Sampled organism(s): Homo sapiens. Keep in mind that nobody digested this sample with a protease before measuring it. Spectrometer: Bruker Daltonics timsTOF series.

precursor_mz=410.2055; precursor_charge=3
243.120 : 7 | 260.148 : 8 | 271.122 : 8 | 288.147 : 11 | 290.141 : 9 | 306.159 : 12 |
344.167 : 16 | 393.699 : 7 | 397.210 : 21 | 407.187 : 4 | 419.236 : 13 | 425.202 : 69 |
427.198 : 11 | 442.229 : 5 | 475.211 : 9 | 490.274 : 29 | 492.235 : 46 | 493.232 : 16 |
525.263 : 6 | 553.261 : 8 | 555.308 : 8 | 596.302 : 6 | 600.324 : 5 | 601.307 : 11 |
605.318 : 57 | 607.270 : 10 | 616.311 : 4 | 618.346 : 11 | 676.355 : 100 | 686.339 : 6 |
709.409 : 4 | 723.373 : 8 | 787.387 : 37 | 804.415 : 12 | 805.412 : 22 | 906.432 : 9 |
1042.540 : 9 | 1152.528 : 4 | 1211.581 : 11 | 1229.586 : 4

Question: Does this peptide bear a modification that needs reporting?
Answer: Modifications to report: none.

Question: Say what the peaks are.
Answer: 492.24 y3; 605.32 y4; 676.36 y5; 804.42 y6; 288.15 b2; 425.20 b3; 553.26 b4; 344.17 y2-NH3; 475.21 y3-NH3; 787.39 y6-NH3; 271.12 b2-NH3; 607.27 b5-NH3; 397.21 a3; 525.26 a4; 493.23 y3 M+1

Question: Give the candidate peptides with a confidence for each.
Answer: RMHQAIMRW
Assignment confidence: near certain
Alternatives: none

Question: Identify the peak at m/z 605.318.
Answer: m/z 605.318 is assigned as y4, that is, the last 4 residues (IMRW), charge 1+.

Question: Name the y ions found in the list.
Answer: y3, y4, y5 and y6.